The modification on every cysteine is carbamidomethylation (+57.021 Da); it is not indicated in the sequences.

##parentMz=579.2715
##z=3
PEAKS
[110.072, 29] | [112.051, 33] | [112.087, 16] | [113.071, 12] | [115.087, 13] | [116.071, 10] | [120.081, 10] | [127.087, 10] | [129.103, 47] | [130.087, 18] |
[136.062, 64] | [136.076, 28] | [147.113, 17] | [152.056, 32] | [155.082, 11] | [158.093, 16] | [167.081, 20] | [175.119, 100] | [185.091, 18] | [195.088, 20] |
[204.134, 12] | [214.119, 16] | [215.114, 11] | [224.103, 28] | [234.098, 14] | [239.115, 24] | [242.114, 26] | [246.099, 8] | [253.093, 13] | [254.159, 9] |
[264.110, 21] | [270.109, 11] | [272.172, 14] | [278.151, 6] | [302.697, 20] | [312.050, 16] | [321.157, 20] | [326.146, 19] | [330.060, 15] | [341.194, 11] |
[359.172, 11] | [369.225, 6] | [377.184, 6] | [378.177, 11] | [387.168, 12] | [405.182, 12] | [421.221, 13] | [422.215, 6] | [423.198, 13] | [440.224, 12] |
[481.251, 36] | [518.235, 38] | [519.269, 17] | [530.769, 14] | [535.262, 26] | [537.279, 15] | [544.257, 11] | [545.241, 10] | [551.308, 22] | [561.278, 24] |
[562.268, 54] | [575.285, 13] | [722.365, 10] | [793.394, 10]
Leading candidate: unassigned

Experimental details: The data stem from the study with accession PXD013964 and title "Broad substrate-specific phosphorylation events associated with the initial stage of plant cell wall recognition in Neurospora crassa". Source species: Neurospora crassa. Conditions of this sample: strain: FGSC 2489; genotype: wild type; medium: Vogel's salts, pre-grown on 2% sucrose; treatment: D-xylose; dose: 2 mM; time: 2 minute; extract: IMAC phosphopeptide enrichment. Tandem mass spectra were obtained on Q Exactive.